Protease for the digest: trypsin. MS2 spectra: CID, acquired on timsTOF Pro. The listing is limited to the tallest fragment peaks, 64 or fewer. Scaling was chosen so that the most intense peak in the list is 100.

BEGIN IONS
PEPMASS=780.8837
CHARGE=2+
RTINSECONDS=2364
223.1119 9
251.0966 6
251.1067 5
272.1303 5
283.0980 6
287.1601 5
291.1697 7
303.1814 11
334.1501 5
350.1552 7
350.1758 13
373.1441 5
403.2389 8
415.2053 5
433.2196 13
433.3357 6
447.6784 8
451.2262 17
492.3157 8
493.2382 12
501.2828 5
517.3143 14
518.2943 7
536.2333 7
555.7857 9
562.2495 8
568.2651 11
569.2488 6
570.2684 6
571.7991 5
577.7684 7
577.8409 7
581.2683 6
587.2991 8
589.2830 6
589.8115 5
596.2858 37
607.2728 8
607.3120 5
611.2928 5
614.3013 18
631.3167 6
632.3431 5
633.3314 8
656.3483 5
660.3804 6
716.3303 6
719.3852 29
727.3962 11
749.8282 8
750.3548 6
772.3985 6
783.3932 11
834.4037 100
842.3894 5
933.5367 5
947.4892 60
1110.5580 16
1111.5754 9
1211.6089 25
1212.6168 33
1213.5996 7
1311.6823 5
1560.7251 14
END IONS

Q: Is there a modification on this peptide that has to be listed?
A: Nope.

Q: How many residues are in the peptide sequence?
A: It has 13 residues.

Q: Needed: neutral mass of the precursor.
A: Taking the proton mass 1.00728 off the m/z and then multiplying by 2 gives 1559.753 Da.

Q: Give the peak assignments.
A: y2 +QR (303.1814); y4 +TL (517.3143); y5 +D (632.3431); y6 +S (719.3852); y7 +D (834.4037); y8 +L (947.4892); y9 +Y (1110.5580); y9++ (555.7857); y10 +T (1211.6089); b2 +SY (251.1067); b3 +V (350.1758); b4 +T (451.2262); b5 +Y (614.3013); b7 +LD (842.3894); b4-H2O (433.2196); b5-H2O (596.2858); a2 (223.1119); int(TYLD) (493.2382); y10 isotope (1212.6168)

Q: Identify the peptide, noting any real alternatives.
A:
#1 SYVTYLDSDTLQR | very strong

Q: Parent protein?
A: (thale cress) hypothetical protein (AT9943_LOCUS2717, A0A7G2E0N1), residues 315 to 327 (other genes whose proteins hold it: 3).